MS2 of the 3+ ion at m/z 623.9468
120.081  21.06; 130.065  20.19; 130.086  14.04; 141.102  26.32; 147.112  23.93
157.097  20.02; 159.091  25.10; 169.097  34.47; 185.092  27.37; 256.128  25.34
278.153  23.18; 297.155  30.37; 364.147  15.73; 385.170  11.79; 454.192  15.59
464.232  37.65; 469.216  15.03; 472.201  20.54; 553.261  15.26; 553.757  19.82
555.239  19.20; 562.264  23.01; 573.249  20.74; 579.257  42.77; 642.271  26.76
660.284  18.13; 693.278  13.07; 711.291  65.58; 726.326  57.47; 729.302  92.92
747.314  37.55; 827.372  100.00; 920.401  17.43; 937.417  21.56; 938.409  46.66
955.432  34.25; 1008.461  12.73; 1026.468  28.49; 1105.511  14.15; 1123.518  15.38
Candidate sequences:
* SPASETSSPAQTFDWMK: fairly high, 95%
Modified residues: none
Formula: C81H120N20O29S
Calculated monoisotopic mass: 1868.8251 Da
Precursor error: -3.5 ppm
Organism: Homo sapiens
Neutral mass: 1868.819 Da
Identified fragments: 147.112 = y1; 278.153 = y2; 464.232 = y3; 579.257 = y4; 726.326 = y5; 827.372 = y6; 955.432 = y7; 1026.468 = y8; 1123.518 = y9; 562.264 = y9²⁺; 185.092 = b2; 256.128 = b3; 472.201 = b5; 573.249 = b6; 660.284 = b7; 747.314 = b8; 130.086 = y1-NH3; 937.417 = y7-H2O; 938.409 = y7-NH3; 469.216 = y7-H2O²⁺; 1008.461 = y8-H2O; 1105.511 = y9-H2O; 553.261 = y9-H2O²⁺; 454.192 = b5-H2O; 555.239 = b6-H2O; 642.271 = b7-H2O; 729.302 = b8-H2O; 157.097 = a2; 141.102 = int(PA-CO); 169.097 = int(PA); 297.155 = int(PAQ); 364.147 = int(TFD); 385.170 = int(PASE); 120.081 = F immonium; 159.091 = W immonium; 553.757 = y9-H2O²⁺ iso1

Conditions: Species sampled: Homo sapiens. The proteins underwent trypsin digestion. Note that fragmentation was by HCD.